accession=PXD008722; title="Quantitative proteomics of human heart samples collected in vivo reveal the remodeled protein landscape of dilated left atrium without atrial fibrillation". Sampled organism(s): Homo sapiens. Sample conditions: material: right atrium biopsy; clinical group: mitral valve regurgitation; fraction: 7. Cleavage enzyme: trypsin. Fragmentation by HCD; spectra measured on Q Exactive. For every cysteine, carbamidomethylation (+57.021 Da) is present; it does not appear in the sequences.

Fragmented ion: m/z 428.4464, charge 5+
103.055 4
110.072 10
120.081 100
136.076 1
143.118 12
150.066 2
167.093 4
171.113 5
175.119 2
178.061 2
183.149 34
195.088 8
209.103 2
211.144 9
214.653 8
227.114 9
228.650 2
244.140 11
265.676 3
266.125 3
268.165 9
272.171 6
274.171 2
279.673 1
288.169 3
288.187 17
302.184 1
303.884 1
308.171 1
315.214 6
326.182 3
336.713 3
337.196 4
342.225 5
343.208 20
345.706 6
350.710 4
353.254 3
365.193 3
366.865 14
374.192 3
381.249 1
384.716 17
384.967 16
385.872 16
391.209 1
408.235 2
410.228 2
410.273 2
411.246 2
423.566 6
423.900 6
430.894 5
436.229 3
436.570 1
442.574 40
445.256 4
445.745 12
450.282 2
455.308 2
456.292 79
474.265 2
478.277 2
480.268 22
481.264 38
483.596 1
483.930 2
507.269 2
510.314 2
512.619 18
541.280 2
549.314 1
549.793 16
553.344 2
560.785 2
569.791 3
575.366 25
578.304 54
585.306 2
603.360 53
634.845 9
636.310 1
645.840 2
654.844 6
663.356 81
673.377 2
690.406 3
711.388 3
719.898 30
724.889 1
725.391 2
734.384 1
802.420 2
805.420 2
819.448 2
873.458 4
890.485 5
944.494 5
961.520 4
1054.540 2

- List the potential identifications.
  SRVLFPLGLGHAAEYVRPR [confident, 99%]

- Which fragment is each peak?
  immonium H (110.072), immonium F (120.081), immonium Y (136.076), int. LG-CO (143.118), int. GH-CO (167.093), int. LG (171.113), y1 (175.119), int. PL-CO (183.149), int. GH (195.088), int. HA (209.103), int. PL (211.144), b2-NH3 (227.114), b4²⁺ (228.650), b2 (244.140), int. GHA (266.125), int. PLG (268.165), y2 (272.171), b5²⁺ (302.184), int. LGH (308.171), a3 (315.214), b3-NH3 (326.182), y5-NH3²⁺ (337.196), b3 (343.208), y5²⁺ (345.706), b6²⁺ (350.710), int. GLGH (365.193), y9³⁺ (366.865), int. PLGL (381.249), y10³⁺ (385.872), y6²⁺ (410.228), y3-NH3 (411.246), y11³⁺ (423.566), y11³⁺+i (423.900), y12³⁺ (442.574), y7²⁺ (445.745), b4 (456.292), y13³⁺ (480.268), y8²⁺ (481.264), y4-NH3 (510.314), y14³⁺ (512.619), y9-NH3²⁺ (541.280), y9²⁺ (549.793), y10-NH3²⁺ (569.791), a5 (575.366), y10²⁺ (578.304), b5 (603.360), y11²⁺ (634.845), y12-NH3²⁺ (654.844), y12²⁺ (663.356), y5-NH3 (673.377), y5 (690.406), y13-NH3²⁺ (711.388), y13²⁺ (719.898), y6-NH3 (802.420), y6 (819.448), y7-NH3 (873.458), y7 (890.485), y8-NH3 (944.494), y8 (961.520)

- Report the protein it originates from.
  Ubiquinone biosynthesis monooxygenase COQ6, mitochondrial (COQ6, Q9Y2Z9), residues 342 to 360.